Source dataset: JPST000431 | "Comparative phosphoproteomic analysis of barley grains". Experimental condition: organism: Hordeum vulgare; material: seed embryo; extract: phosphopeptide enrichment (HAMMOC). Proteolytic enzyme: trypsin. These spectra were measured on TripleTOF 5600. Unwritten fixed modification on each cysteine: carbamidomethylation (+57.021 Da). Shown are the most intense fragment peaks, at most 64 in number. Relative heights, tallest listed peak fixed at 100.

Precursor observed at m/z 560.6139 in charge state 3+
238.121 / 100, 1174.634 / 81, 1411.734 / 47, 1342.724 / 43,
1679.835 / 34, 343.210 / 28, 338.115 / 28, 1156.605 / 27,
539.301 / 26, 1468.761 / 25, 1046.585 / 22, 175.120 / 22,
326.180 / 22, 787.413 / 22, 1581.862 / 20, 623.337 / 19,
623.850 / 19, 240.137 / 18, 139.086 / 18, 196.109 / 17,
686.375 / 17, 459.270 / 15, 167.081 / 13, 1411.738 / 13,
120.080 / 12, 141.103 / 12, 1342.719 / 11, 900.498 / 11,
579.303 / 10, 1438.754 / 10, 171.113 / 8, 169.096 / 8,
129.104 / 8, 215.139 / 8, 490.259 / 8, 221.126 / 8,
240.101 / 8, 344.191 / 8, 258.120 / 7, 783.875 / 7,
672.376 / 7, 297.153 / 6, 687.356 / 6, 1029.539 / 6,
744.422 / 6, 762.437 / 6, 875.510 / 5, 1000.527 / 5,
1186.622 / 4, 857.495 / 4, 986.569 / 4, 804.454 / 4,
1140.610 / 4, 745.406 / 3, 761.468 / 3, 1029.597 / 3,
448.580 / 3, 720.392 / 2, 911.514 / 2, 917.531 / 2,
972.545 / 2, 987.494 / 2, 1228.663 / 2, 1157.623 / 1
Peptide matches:
1. LGS[Phospho]PAQELTFGRPAR, very strong, 99%
Calculated mass: 1678.8192 Da | Precursor mass error: +0.4 ppm | Matched intensity: 57% | Precursor neutral mass: 1678.820 Da | Order not fixed by the main ion series: T9-R12, P13-A14
Assignments: imm(F) at 120.080; internal-PA-28 at 141.103; internal-PA at 169.096; b2 at 171.113; y1 at 175.120; internal-LT at 215.139; b3-98 at 240.137; y3-17 at 326.180; b3 at 338.115; y3 at 343.210; y8^2 at 459.270; y5-17 at 539.301; y10-17^2 at 579.303; y11^2 at 623.337; y6-17 at 686.375; y14^2 at 783.875; y7-17 at 787.413; y7 at 804.454; y8-17 at 900.498; y8 at 917.531; y9-17 at 1029.539; y9 at 1046.585; y10-17 at 1157.623; y10 at 1174.634; y11-17 at 1228.663; y12 at 1342.724; y13-98 at 1411.738; y14-98 at 1468.761; prec at 1679.835